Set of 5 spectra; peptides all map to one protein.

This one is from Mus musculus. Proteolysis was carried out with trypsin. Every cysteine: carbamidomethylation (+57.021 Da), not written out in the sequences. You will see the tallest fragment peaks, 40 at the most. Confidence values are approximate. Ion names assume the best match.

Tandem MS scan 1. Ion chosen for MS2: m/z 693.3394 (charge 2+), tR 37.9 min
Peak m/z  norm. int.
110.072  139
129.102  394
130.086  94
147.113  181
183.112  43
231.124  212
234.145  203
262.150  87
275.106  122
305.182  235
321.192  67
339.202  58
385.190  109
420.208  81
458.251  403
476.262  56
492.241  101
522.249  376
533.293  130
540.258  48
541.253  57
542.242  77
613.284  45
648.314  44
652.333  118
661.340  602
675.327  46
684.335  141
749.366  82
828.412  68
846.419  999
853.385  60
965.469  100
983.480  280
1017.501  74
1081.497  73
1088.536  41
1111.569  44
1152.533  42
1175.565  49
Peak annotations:
147.11: y1
234.15: y2
305.18: y3
420.21: y4
533.29: y5
648.31: y6
749.37: y7
846.42: y8
983.48: y9
492.24: y9 2+
1111.57: y10
275.11: b2
540.26: b4
853.39: b7
1081.50: b9
541.25: b9 2+
1152.53: b10
129.10: y1-H2O
130.09: y1-NH3
828.41: y8-H2O
965.47: y9-H2O
339.20: b3-CH4SO
385.19: b3-H2O
476.26: b4-CH4SO
522.25: b4-H2O
1017.50: b9-CH4SO
1088.54: b10-CH4SO
1175.57: b11-CH4SO
661.34: precursor-CH4SO 2+
684.34: precursor-H2O 2+
542.24: int PTDLD
613.28: int PTDLDA
110.07: immonium H
Sequence: (fo)-VM(ox)KHPTDLDASK, probability 0.85 / anything else, probability 0.15

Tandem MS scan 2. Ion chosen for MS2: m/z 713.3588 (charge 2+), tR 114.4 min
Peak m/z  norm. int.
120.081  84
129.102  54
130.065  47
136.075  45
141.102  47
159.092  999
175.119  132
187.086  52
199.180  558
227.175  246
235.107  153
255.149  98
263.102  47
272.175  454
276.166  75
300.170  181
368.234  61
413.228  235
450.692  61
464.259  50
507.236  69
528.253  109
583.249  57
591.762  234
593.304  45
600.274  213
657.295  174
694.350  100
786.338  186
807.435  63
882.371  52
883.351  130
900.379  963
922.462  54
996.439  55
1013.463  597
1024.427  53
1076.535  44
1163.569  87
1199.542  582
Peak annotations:
175.12: y1
276.17: y2
413.23: y3
528.25: y4
657.30: y5
786.34: y6
900.38: y7
450.69: y7 2+
1013.46: y8
507.24: y8 2+
1199.54: y9
600.27: y9 2+
227.18: b2
882.37: y7-H2O
883.35: y7-NH3
996.44: y8-NH3
591.76: y9-NH3 2+
199.18: a2
272.18: int IW-CO
300.17: int IW
159.09: immonium W
Sequence: LIWINEEDHTR, probability 0.99

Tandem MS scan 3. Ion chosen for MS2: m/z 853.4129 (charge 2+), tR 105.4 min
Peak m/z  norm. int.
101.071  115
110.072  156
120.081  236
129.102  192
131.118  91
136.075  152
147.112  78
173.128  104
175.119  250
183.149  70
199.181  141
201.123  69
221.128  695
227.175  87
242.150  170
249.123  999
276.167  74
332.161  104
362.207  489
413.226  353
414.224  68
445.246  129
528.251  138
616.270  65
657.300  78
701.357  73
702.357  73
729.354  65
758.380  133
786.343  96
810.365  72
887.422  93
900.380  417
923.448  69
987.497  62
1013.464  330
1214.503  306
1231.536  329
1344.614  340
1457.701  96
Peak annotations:
175.12: y1
276.17: y2
413.23: y3
528.25: y4
657.30: y5
786.34: y6
900.38: y7
1013.46: y8
1231.54: y9
616.27: y9 2+
1344.61: y10
1457.70: y11
729.35: y11 2+
249.12: b2
362.21: b3
1214.50: y9-NH3
221.13: a2
199.18: int LI-CO
227.18: int LI
332.16: int IW(diox)
445.25: int LIW(diox)
110.07: immonium H
120.08: immonium F
Sequence: TFLIW(diox)INEEDHTR, probability 0.90

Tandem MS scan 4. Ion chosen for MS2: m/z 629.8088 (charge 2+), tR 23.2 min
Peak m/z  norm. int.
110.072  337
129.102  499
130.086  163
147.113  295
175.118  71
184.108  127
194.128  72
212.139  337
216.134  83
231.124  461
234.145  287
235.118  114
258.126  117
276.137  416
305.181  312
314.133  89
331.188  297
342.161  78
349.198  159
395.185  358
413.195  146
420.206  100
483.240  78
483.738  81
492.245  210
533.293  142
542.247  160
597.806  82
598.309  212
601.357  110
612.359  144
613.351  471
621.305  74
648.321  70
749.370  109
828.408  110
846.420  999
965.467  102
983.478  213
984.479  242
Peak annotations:
147.11: y1
234.15: y2
305.18: y3
420.21: y4
533.29: y5
648.32: y6
749.37: y7
846.42: y8
983.48: y9
492.25: y9 2+
276.14: b2
413.20: b3
129.10: y1-H2O
130.09: y1-NH3
216.13: y2-H2O
828.41: y8-H2O
965.47: y9-H2O
483.24: y9-H2O 2+
212.14: b2-CH4SO
258.13: b2-H2O
349.20: b3-CH4SO
395.19: b3-H2O
597.81: precursor-CH4SO 2+
235.12: int HP
314.13: int PTD
542.25: int PTDLD
110.07: immonium H
483.74: y9-H2O 2+ isotope
984.48: y9 isotope
Sequence: M(ox)KHPTDLDASK, probability 0.99

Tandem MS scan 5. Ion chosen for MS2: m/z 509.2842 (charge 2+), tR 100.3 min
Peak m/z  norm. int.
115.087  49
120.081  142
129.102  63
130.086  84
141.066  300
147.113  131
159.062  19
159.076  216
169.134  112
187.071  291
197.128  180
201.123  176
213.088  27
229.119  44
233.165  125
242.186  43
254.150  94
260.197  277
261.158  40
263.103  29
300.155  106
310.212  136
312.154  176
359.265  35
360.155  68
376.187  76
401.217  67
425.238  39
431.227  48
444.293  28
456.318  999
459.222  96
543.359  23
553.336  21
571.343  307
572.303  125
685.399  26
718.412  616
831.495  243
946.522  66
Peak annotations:
147.11: y1
260.20: y2
359.27: y3
456.32: y4
571.34: y5
718.41: y6
831.50: y7
946.52: y8
187.07: b2
300.16: b3
129.10: y1-H2O
130.09: y1-NH3
242.19: y2-H2O
553.34: y5-H2O
159.08: a2
169.13: int PV-CO
197.13: int PV
201.12: int DL-CO
213.09: int DP
229.12: int DL
233.17: int LF-CO
261.16: int LF
263.10: int FD
310.21: int PVI
312.15: int DPV
360.16: int FDP
376.19: int DLF
425.24: int DPVI
459.22: int FDPV
120.08: immonium F
Sequence: ADLFDPVIK, probability 0.99

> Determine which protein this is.
Creatine kinase S-type, mitochondrial (Ckmt2, Q6P8J7).

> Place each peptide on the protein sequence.
ADLFDPVIK (120-128), VMKHPTDLDASK (138-149), MKHPTDLDASK (139-149), TFLIWINEEDHTR (258-270), LIWINEEDHTR (260-270).

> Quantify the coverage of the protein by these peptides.
covered=34; length=419 residues; coverage=8%